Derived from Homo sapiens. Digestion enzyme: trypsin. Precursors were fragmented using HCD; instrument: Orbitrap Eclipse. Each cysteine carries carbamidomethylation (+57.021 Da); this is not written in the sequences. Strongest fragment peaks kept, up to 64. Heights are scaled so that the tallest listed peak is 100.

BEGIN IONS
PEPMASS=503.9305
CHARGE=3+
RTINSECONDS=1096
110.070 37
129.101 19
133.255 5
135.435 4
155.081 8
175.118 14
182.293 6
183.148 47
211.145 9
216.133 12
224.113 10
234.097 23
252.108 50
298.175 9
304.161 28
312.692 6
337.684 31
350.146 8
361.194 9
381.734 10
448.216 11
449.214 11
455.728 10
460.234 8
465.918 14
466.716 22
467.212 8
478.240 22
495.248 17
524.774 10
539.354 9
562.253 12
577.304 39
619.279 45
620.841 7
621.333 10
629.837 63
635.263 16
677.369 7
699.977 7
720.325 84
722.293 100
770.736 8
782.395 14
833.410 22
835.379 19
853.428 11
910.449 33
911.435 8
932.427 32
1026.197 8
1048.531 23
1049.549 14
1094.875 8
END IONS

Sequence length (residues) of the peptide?
15 residues.

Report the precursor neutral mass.
1508.770 Da; that is (m/z − 1.00728) times 3.

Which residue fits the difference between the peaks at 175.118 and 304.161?
Difference 129.043, in line with glutamate (E) (residue mass 129.043).

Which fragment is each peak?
{"y1 +R": 175.118, "y2 +E": 304.161, "y4 +SG": 448.216, "y5 +N": 562.253, "y6 +G": 619.279, "y7 +T": 720.325, "y8 +I": 833.410, "y10 +SK": 1048.531, "y10^2": 524.774, "y12^2 +PL": 629.837, "y13^3 +H": 465.918, "b3 +GGH": 252.108, "b7": 677.369, "y12-18^2": 620.841, "y12-17^2": 621.333, "b3-18": 234.097, "a3": 224.113, "int. PL-28": 183.148, "int. PL": 211.145, "int. SK": 216.133, "int. PLS": 298.175, "int. PLSKI": 539.354, "imm(H)": 110.070}

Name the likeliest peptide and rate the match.
GGHPLSKITGNSGER 99%
Likely interfering peptide: KPDHVPISSEDER [z=3] - b4 478.240, b5 577.304, y5 635.263, y6 722.293, y7 835.379, y8 932.427